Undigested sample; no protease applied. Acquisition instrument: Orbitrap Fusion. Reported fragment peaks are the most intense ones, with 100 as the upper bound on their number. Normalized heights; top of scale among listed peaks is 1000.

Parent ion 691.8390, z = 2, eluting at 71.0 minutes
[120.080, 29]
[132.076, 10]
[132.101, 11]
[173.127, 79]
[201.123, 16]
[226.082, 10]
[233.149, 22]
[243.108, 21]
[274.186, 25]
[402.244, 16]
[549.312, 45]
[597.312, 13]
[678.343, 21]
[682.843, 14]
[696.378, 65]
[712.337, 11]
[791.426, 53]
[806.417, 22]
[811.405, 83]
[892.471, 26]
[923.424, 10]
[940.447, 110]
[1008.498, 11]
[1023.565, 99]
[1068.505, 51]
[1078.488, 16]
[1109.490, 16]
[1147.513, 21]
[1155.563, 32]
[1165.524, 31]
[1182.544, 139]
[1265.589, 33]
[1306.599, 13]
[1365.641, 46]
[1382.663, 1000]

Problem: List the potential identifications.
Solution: SLNQEDFFQRV (confidence 0.99)

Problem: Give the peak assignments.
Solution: 120.080 imm F | 173.127 a2 | 201.123 b2 | 274.186 y2 | 402.244 y3 | 549.312 y4 | 696.378 y5 | 811.405 y6 | 923.424 y7-NH3 | 940.447 y7 | 1068.505 y8 | 1109.490 b9 | 1165.524 y9-NH3 | 1182.544 y9 | 1265.589 b10 | 1382.663 p

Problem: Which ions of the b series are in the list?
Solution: b2, b9 and b10.

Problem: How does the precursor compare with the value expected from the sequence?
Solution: The m/z calculates to 691.8386, so the error is +0.6 ppm.